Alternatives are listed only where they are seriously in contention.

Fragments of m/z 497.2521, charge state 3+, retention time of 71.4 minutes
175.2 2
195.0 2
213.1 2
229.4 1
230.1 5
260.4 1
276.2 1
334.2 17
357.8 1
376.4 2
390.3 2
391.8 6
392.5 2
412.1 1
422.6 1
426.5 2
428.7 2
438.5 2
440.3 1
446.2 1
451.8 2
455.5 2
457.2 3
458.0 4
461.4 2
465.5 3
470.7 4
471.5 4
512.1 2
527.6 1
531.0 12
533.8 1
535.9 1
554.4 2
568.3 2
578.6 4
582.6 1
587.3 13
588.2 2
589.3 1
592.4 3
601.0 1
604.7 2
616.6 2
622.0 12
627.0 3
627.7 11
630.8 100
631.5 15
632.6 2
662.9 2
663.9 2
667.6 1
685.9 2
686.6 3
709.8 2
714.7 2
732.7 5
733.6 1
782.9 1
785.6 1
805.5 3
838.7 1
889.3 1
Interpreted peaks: 175.2 (y1 +R) | 554.4 (y4 +KNH) | 334.2 (y5 2+ +L) | 391.8 (y6 2+ +D) | 531.0 (y8 2+ +YD) | 587.3 (y9 2+ +I) | 630.8 (y10 2+ +S) | 230.1 (b2 +TQ) | 622.0 (y10-H2O 2+)
Best hit: TQSIYDDLKNHR
Assignment confidence: high, 99%
PTMs: none; Formula: C63H100N20O22; Calculated monoisotopic mass: 1488.7321 Da; Precursor error: +1.6 ppm; Intensity explained: 56%; Bonds covered: 7 of 11; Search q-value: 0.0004; Taxon: Bos taurus; Measured neutral mass: 1488.734 Da; Stretches of unproven order: T1-Q2, Y5-D6, K9-H11

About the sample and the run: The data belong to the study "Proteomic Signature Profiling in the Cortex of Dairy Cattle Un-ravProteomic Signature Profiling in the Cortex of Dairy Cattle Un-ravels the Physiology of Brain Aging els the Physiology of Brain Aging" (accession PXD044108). The sample was sourced from Bos taurus. The digest was prepared with trypsin. Fragmentation was carried out by CID, with LTQ Orbitrap as the instrument. Fragment m/z values are accurate only to about 0.5.